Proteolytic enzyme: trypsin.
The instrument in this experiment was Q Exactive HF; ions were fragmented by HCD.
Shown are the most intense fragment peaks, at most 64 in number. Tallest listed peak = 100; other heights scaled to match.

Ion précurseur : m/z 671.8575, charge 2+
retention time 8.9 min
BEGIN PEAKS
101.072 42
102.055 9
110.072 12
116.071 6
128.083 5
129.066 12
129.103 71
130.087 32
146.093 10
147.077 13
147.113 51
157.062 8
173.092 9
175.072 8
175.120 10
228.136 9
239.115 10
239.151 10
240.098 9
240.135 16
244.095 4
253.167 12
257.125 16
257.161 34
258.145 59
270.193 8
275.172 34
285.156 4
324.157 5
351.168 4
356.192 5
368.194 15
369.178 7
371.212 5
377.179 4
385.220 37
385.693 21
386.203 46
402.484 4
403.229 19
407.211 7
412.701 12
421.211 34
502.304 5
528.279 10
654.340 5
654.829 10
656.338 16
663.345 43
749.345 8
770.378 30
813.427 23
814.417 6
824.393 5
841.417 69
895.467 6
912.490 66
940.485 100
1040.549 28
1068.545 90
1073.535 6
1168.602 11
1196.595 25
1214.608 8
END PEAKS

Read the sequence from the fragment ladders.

Precursor m/z = 671.8575, charge = 2+, neutral mass = 1341.700 Da.

y-ion ladder, read starting at the C-terminus, from H2O plus a proton (19.018):
y1 147.113: +128.095 = K
y2 275.172: +128.059 = Q
y3 403.229: +128.057 = Q
y4 502.304: +99.075 = V
y 1073.535: +571.231 = an open gap
From the final y ion to the whole peptide (MH+): 269.17 = a mass that would fit L/I + R

The b ions, taken from the N-terminus, build up from a proton (1.007):
b2 270.193: +269.186 = a mass that would fit L/I + R
b4 528.279: +258.086 = maybe E + E
b5 656.338: +128.059 = Q
b6 770.378: +114.040 = N
b7 841.417: +71.039 = A
b8 940.485: +99.068 = V
b9 1068.545: +128.060 = Q
b10 1196.595: +128.050 = Q
Gap from the last b ion to MH+ - H2O: 128.10 = K

Result: (269.186 Da)(258.086 Da)QNAVQQK, incomplete where a mass is shown.

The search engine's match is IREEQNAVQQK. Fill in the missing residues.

Gap 269.186 -> IR (269.185)
Gap 258.086 -> EE (258.085)
The peptide's calculated mass is 1341.700 Da.

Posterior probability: 99%
Assigned peaks: 940.485: b8, 1068.545: b9, 129.103: y1-18, 841.417: b7, 912.490: a8, 258.145: y2-17, 147.113: y1, 386.203: y3-17, 663.345: p-17^2+, 101.072: imm. Q, 385.220: y3-18, 275.172: y2, 257.161: y2-18, 421.211: b7^2+, 130.087: y1-17, 770.378: b6, 1040.549: a9, 1196.595: b10, 813.427: a7, 385.693: b6^2+, 403.229: y3, 257.125: int(QQ), 656.338: b5, 253.167: b2-17, 412.701: b7-17^2+, 1168.602: a10, 528.279: b4, 228.136: int(VQ), 102.055: imm. E, 270.193: b2, 1073.535: y9, 502.304: y4, 824.393: b7-17, 356.192: int(VQQ), 377.179: b6-17^2+, 285.156: int(NAV)